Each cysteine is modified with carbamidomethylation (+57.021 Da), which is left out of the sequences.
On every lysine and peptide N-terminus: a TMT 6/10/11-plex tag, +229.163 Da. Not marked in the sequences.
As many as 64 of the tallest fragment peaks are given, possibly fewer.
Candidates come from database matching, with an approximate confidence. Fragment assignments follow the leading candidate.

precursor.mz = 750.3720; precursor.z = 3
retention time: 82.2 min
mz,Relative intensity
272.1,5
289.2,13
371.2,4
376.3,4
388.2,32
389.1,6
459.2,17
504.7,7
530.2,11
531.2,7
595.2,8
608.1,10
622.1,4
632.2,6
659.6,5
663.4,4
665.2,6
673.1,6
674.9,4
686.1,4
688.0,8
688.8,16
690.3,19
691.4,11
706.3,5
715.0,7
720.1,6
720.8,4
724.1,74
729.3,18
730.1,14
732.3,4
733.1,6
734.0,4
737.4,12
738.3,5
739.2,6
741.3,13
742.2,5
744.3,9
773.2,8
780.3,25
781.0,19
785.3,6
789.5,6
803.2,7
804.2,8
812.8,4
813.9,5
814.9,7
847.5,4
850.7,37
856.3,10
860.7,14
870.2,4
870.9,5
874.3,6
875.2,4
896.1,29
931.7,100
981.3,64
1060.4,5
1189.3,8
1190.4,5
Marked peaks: 289.2 [y(2)], 388.2 [y(3)], 459.2 [y(4)], 530.2 [y(5)], 690.3 [y(6)], 803.2 [y(7)], 874.3 [y(8)], 1060.4 [y(9)], 608.1 [b(4)], 595.2 [b(9)^2+], 688.8 [b(10)^2+], 724.1 [b(11)^2+], 780.3 [b(12)^2+], 860.7 [b(13)^2+], 896.1 [b(14)^2+], 931.7 [b(15)^2+], 981.3 [b(16)^2+], 272.1 [y(2)-17], 371.2 [y(3)-17], 856.3 [y(8)-18], 744.3 [parent-18^3+], 389.1 [y(3) isotope], 875.2 [y(8) isotope]
Suggested sequence: YGGTPYTGYWALCAAVNR
Match confidence: 99%
Molecular formula: C100[13C]4H150N25[15N]O28S; Calculated mass: 2248.0938 Da; Error: +0.2 ppm; Matched intensity: 61%; Bonds covered: 9 of 17; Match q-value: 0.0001; Species: Mus musculus

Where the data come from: The analysed material came from Mus musculus. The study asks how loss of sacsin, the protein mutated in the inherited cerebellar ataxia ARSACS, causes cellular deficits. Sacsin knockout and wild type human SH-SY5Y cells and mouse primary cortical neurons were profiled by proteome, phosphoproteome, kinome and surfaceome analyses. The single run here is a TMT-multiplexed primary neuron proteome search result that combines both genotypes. The proteins underwent trypsin digestion. Tandem mass spectra were obtained by CID. Fragment m/z values are accurate only to about 0.5.